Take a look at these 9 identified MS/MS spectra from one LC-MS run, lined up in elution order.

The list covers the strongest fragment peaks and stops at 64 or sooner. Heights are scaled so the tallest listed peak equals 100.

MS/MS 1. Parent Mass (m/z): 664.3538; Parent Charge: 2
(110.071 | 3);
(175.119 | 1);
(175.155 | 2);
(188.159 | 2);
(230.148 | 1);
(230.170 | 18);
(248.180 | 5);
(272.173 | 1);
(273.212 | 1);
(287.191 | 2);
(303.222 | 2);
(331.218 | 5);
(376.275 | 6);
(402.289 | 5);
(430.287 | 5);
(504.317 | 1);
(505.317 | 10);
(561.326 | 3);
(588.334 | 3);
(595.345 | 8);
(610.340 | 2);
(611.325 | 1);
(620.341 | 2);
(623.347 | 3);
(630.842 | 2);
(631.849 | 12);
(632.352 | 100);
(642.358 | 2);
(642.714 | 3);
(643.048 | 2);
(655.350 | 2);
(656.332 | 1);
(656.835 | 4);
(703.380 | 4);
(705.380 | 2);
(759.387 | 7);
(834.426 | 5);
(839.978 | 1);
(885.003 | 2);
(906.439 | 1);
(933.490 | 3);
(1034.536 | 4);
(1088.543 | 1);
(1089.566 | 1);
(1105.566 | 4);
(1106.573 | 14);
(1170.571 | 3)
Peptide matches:
  (+229.16)-TVMM(+15.99)DEK(+229.16)	0.85
Mods: a TMT 6/10/11-plex tag on the N-terminus, oxidation on M4 and a TMT 6/10/11-plex tag on K7 | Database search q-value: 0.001 | Source protein: Xanthine dehydrogenase/oxidase (XDH, P47990) | Residues: 408-414
Peak labels: 230.17 (cleaved tag), 303.22 (a1), 331.22 (b1), 376.28 (y1), 402.29 (a2), 430.29 (b2), 505.32 (y2), 561.33 (b3), 620.34 (y3), 632.35 (p-CH4SO++), 655.35 (p-H2O++), 703.38 (y4-CH4SO), 759.39 (b5-CH4SO), 834.43 (y5-CH4SO), 933.49 (y6-CH4SO)

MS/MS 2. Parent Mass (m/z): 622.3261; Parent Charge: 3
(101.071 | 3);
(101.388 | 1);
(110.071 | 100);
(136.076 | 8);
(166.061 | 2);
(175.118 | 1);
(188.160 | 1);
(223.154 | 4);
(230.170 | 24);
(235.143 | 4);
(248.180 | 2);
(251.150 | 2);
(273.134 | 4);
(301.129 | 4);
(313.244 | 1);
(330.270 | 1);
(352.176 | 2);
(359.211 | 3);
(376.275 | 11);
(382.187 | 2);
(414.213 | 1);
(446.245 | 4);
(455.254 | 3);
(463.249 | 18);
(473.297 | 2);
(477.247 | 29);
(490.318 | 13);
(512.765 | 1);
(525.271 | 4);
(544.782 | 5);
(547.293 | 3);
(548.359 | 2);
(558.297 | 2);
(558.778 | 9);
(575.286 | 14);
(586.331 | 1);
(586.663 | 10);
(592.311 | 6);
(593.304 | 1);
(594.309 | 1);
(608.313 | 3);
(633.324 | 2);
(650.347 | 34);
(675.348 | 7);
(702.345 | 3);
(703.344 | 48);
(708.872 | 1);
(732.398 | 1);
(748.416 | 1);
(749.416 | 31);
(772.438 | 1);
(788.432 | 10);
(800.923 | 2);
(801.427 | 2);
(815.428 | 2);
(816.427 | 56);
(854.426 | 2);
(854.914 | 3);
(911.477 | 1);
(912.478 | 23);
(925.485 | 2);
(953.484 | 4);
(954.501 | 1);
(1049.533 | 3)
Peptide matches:
  (+229.16)-ESEQLHYVC(+57.02)NK(+229.16)	0.99
Mods: a TMT 6/10/11-plex tag on the N-terminus, carbamidomethylation on C9 and a TMT 6/10/11-plex tag on K11 | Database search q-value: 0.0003 | Source protein: Complement factor H (CFH, A0A8V0YEL1) | Residues: 230-240
Peak labels: 101.07 (imm(Q)), 110.07 (imm(H)), 136.08 (imm(Y)), 223.15 (LH-CO internal), 230.17 (cleaved tag), 251.15 (LH internal), 273.13 (HY-CO internal), 301.13 (HY internal), 359.21 (b1), 376.28 (y1), 414.21 (LHY internal), 446.25 (b2), 477.25 (b6++), 490.32 (y2), 525.27 (y6++), 547.29 (a3), 558.78 (b7++), 575.29 (b3), 608.31 (b8++), 633.32 (y3-NH3), 650.35 (y3), 675.35 (a4), 703.34 (b4), 749.42 (y4), 788.43 (a5), 816.43 (b5), 912.48 (y5), 925.49 (a6), 953.48 (b6), 1049.53 (y6)

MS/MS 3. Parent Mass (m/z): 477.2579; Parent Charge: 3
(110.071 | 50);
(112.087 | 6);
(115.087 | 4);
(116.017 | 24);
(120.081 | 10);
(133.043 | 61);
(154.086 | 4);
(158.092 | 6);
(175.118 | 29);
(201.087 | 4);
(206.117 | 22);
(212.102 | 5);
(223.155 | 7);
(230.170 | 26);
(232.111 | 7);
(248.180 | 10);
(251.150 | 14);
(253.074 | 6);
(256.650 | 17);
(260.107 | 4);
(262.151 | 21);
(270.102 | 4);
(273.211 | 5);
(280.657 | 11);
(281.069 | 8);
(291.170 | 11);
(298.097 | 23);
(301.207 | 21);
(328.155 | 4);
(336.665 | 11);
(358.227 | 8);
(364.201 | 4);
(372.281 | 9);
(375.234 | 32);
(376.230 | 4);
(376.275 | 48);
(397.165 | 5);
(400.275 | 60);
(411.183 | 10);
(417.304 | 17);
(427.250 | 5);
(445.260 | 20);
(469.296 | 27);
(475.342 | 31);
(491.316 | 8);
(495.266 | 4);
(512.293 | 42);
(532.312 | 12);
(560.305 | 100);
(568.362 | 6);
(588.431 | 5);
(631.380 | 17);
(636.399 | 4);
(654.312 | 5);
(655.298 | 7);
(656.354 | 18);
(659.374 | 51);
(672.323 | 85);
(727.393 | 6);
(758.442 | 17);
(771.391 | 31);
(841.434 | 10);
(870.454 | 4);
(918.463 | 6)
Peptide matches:
  (+229.16)-AVC(+57.02)VVC(+57.02)HLSR	0.99
Mods: a TMT 6/10/11-plex tag on the N-terminus, carbamidomethylation on C3 and carbamidomethylation on C6 | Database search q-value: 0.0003 | Source protein: Tripartite motif protein 7 (TRIM7.2, A5HUJ4) | Residues: 144-153
Peak labels: 110.07 (imm(H)), 112.09 (imm(R-NH3)), 133.04 (imm(C(cam))), 158.09 (y1-NH3), 175.12 (y1), 223.16 (HL-CO internal), 230.17 (cleaved tag), 232.11 (VC(+57.02)-CO internal), 251.15 (HL internal), 256.65 (y4++), 260.11 (VC(+57.02) internal), 262.15 (y2), 270.10 (C(+57.02)H-CO internal), 273.21 (a1), 298.10 (C(+57.02)H internal), 301.21 (b1), 328.16 (y5-NH3++), 336.67 (y5++), 372.28 (a2), 375.23 (y3), 397.17 (VC(+57.02)H internal), 400.28 (b2), 411.18 (C(+57.02)HL internal), 495.27 (y4-NH3), 512.29 (y4), 532.31 (a3), 560.31 (b3), 631.38 (a4), 654.31 (y5-H2O), 655.30 (y5-NH3), 659.37 (b4), 672.32 (y5), 758.44 (b5), 771.39 (y6), 870.45 (y7), 918.46 (b6)
Apparently also in the isolation window: (+229.16)-QSPNANLVK(+229.16) (3+), giving 376.28 (y1), 445.26 (b2), 475.34 (y2), 588.43 (y3), 656.35 (b4), 727.39 (b5), 841.43 (b6)

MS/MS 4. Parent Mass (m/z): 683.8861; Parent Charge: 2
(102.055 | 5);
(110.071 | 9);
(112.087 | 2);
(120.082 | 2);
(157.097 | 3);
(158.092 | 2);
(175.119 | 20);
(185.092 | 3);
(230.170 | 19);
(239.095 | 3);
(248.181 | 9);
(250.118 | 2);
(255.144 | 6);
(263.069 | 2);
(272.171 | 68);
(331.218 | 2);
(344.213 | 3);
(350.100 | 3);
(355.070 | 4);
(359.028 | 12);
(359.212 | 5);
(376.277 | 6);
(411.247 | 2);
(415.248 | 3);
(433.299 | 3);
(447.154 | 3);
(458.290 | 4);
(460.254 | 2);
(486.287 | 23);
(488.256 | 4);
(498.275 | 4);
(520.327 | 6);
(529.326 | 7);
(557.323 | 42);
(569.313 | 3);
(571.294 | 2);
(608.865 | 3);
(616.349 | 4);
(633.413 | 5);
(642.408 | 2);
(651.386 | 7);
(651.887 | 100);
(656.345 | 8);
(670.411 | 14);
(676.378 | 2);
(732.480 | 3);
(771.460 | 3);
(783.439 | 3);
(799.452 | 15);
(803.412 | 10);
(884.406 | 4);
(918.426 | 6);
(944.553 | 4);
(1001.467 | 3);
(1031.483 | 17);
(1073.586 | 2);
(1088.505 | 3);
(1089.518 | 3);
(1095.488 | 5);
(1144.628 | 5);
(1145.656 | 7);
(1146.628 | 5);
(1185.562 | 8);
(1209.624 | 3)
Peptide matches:
  (+229.16)-EEM(+15.99)VLSGK(+229.16)	0.90
Mods: a TMT 6/10/11-plex tag on the N-terminus, oxidation on M3 and a TMT 6/10/11-plex tag on K8 | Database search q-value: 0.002 | Source protein: Actin-related protein 6 (ACTR6, Q9DEE9) | Residues: 253-260
Peak labels: 102.06 (imm(E)), 230.17 (cleaved tag), 331.22 (a1), 359.21 (b1), 376.28 (y1), 433.30 (y2), 460.25 (a2), 488.26 (b2), 520.33 (y3), 571.29 (b3-CH4SO), 633.41 (y4), 651.89 (p-CH4SO++), 732.48 (y5)

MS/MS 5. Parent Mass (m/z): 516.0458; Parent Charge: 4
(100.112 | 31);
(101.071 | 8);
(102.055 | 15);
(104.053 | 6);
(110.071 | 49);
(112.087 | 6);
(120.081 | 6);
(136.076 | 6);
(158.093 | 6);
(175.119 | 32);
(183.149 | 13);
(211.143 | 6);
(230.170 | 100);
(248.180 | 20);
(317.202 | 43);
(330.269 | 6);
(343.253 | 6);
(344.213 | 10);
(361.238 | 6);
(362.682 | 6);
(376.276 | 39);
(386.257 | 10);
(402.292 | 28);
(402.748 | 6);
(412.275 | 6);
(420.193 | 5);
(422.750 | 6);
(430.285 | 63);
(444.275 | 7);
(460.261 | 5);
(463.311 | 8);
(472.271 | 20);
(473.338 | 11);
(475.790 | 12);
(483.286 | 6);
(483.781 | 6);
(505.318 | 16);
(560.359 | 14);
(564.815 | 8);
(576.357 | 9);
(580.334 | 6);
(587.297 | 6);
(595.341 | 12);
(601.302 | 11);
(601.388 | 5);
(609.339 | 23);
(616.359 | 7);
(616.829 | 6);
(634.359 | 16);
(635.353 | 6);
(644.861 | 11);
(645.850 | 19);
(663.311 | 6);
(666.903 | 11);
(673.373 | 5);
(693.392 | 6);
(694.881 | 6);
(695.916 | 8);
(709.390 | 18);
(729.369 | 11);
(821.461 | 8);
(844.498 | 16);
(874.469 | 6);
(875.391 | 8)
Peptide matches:
  (+229.16)-NQEQMK(+229.16)PLEEK(+229.16)	0.99
Mods: a TMT 6/10/11-plex tag on the N-terminus, a TMT 6/10/11-plex tag on K6 and a TMT 6/10/11-plex tag on K11 | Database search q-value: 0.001 | Source protein: 26S proteasome regulatory subunit 4 (PSMC1, Q90732) | Residues: 81-91
Peak labels: 101.07 (imm(Q)), 102.06 (imm(E)), 104.05 (imm(M)), 230.17 (cleaved tag), 344.21 (b1), 376.28 (y1), 422.75 (y5++), 444.28 (a2), 472.27 (b2), 505.32 (y2), 601.39 (y6++), 609.34 (b6++), 616.36 (y3-H2O), 634.36 (y3), 666.90 (y7++), 729.37 (b4), 844.50 (y5)

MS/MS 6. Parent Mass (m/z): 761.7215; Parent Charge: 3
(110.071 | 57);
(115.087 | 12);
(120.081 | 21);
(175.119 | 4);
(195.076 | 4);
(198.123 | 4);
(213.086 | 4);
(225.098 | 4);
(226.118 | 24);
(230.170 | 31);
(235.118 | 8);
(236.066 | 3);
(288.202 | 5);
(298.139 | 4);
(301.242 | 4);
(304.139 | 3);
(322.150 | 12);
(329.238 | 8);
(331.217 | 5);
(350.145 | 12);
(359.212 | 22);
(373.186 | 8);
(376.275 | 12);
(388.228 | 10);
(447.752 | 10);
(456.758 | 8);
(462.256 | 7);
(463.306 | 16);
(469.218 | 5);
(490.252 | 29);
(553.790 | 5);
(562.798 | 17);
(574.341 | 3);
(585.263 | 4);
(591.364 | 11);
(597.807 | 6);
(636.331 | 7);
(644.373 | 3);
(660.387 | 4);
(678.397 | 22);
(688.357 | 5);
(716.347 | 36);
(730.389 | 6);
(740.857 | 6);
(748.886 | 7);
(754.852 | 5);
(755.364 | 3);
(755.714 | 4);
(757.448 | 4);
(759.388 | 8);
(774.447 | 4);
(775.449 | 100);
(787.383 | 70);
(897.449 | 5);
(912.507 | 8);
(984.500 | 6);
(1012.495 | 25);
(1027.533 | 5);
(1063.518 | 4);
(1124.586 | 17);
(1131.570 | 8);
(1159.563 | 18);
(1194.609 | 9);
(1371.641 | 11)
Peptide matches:
  (+229.16)-EMPEAPQFPDHPSQSK(+229.16)	0.99
Mods: a TMT 6/10/11-plex tag on the N-terminus and a TMT 6/10/11-plex tag on K16 | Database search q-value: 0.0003
Peak labels: 110.07 (imm(H)), 120.08 (imm(F)), 198.12 (PQ-CO internal), 213.09 (PD internal), 226.12 (PQ internal), 230.17 (cleaved tag), 235.12 (HP internal), 298.14 (PEA internal), 304.14 (HPS-H2O internal), 322.15 (HPS internal), 331.22 (a1), 350.15 (PDH internal), 359.21 (b1), 373.19 (PQF internal), 376.28 (y1), 388.23 (y5++), 447.75 (y6-H2O++), 456.76 (y6++), 462.26 (a2), 463.31 (y2), 490.25 (b2), 553.79 (y8-H2O++), 562.80 (y8++), 574.34 (y3-NH3), 585.26 (PQFPD internal), 591.36 (y3), 636.33 (y9++), 660.39 (y4-H2O), 678.40 (y4), 688.36 (a4), 716.35 (b4), 748.89 (y11++), 754.85 (b11++), 755.71 (p-H2O+++), 759.39 (a5), 775.45 (y5), 787.38 (b5), 897.45 (y14++), 912.51 (y6), 984.50 (a7), 1012.50 (b7), 1027.53 (y7), 1124.59 (y8), 1131.57 (a8), 1159.56 (b8), 1371.64 (b10)

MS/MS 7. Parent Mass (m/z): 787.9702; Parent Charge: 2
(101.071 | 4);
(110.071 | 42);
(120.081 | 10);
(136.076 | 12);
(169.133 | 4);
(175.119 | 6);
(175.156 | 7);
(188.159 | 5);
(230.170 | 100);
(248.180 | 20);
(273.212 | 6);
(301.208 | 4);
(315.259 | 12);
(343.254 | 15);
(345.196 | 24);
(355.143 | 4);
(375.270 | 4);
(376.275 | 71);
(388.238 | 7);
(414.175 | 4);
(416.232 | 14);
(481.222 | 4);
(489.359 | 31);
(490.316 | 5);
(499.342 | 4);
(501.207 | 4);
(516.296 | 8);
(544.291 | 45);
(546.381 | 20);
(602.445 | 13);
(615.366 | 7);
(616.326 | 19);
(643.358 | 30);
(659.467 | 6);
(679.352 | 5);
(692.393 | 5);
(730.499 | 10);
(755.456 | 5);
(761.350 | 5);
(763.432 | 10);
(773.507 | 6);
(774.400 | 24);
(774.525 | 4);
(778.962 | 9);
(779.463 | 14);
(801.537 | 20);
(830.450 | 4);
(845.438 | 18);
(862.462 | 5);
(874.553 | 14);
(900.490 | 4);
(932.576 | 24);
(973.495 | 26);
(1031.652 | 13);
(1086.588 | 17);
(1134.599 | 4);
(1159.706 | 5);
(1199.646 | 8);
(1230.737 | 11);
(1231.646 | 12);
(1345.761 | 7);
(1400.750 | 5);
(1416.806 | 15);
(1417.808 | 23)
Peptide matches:
  (+229.16)-DAQVMAQILK(+229.16)	0.99
Mods: a TMT 6/10/11-plex tag on the N-terminus and a TMT 6/10/11-plex tag on K10 | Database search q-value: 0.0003 | Source protein: TATA-box binding protein associated factor 9 (TAF9, A0A8V0ZAG4) | Residues: 82-91
Peak labels: 101.07 (imm(Q)), 230.17 (cleaved tag), 345.20 (b1), 376.28 (y1), 388.24 (a2), 416.23 (b2), 489.36 (y2), 516.30 (a3), 544.29 (b3), 602.45 (y3), 615.37 (a4), 643.36 (b4), 730.50 (y4), 774.40 (b5), 778.96 (p-H2O++), 779.46 (p-NH3++), 801.54 (y5), 845.44 (b6), 932.58 (y6), 973.50 (b7), 1031.65 (y7), 1086.59 (b8), 1159.71 (y8), 1230.74 (y9)

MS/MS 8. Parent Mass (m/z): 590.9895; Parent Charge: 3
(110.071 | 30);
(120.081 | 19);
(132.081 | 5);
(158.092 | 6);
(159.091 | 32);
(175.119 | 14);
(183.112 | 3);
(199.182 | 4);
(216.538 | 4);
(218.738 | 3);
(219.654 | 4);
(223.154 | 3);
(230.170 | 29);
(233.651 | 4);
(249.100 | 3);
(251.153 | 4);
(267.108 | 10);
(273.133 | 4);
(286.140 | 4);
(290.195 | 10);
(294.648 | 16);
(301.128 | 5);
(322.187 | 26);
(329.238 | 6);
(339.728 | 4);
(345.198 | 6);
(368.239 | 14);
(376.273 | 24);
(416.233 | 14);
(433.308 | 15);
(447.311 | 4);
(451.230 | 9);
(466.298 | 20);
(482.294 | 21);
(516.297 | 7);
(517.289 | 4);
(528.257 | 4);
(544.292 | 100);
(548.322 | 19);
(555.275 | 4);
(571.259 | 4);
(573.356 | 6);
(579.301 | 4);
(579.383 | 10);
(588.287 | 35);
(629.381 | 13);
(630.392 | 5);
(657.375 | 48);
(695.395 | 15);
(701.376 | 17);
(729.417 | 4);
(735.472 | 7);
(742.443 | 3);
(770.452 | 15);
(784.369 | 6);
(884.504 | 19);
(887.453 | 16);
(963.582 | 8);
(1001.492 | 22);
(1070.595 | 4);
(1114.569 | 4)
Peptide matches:
  (+229.16)-DAQIINWLHEFR	0.99
Mods: a TMT 6/10/11-plex tag on the N-terminus | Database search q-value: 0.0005
Peak labels: 110.07 (imm(H)), 120.08 (imm(F)), 158.09 (y1-NH3), 159.09 (imm(W)), 175.12 (y1), 230.17 (cleaved tag), 249.10 (HE-H2O internal), 267.11 (HE internal), 273.13 (NW-CO internal), 294.65 (y4++), 301.13 (NW internal), 322.19 (y2), 345.20 (b1), 416.23 (b2), 451.23 (y3), 516.30 (a3), 544.29 (b3), 571.26 (y4-NH3), 588.29 (y4), 629.38 (a4), 657.38 (b4), 701.38 (y5), 770.45 (b5), 884.50 (b6), 887.45 (y6), 1001.49 (y7), 1070.60 (b7), 1114.57 (y8)

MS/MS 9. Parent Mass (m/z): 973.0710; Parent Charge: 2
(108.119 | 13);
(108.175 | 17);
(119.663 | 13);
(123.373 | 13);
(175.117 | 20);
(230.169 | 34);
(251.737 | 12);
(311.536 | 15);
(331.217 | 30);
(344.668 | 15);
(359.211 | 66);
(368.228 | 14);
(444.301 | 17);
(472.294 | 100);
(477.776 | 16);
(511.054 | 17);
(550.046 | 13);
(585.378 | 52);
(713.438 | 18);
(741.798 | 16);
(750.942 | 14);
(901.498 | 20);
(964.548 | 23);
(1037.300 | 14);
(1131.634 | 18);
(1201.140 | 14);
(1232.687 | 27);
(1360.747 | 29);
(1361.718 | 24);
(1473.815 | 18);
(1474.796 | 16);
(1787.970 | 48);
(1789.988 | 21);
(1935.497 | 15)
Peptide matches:
  (+229.16)-ELIQTSAINFLTPLR	0.90
Mods: a TMT 6/10/11-plex tag on the N-terminus | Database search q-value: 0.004 | Source protein: Endophilin-B1 (SH3GLB1, Q5ZIR1) | Residues: 134-148
Peak labels: 175.12 (y1), 230.17 (cleaved tag), 331.22 (a1), 359.21 (b1), 368.23 (y3-NH3), 444.30 (a2), 472.29 (b2), 585.38 (b3), 713.44 (b4), 901.50 (b6), 964.55 (p-NH3++), 1131.63 (y10), 1232.69 (y11), 1360.75 (y12), 1473.82 (y13)

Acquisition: The sample was taken from Gallus gallus. Bursa ground in liquid nitrogen, TCA/acetone precipitation, SDS lysis, trypsin digestion, TMT labelling and pooling, high-pH reversed-phase fractionation into 6 fractions; nanoLC (EASY-nLC 1000) Q Exactive Plus DDA. Experimental condition: strain: specific-pathogen-free chicken; material: bursa of Fabricius; fraction: 8. Cleaved with trypsin. Instrument: Q Exactive Plus; fragmentation: HCD.